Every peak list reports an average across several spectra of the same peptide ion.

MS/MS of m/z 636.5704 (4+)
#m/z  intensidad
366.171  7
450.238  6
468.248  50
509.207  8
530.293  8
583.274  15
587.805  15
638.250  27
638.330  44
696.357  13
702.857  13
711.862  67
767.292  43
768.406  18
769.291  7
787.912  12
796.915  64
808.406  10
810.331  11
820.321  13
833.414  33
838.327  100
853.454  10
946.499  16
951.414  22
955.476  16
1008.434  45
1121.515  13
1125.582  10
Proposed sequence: KGYC(+57.02)EEALGLFTDLIHLDPSHK
P(correct): 99%
Could also be: none found
Modifications: carbamidomethylation on C4
Matched intensity: 94%
Bond coverage: 15 of 21
Order not fixed by the main ion series: K1-C4, P19-K22
Ions assigned:
* 838.33 = b7
* 711.86 = y12^2
* 796.92 = y14^2
* 468.25 = y4
* 1008.43 = b9
* 638.33 = y11^2
* 767.29 = b6
* 833.41 = y7
* 638.25 = b5
* 951.41 = b8
* 768.41 = y13^2
* 946.50 = y8
* 583.27 = y5
* 587.81 = y10^2
* 696.36 = y6
* 702.86 = y12-H2O^2
* 820.32 = b7-H2O
* 1121.52 = b10
* 787.91 = y14-H2O^2
* 810.33 = a7
* 853.45 = y15^2
* 530.29 = y9^2
* 509.21 = b4
* 366.17 = HLD internal
* 450.24 = y4-H2O

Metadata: Sample organism: Zea mays. Fragmentation by CID.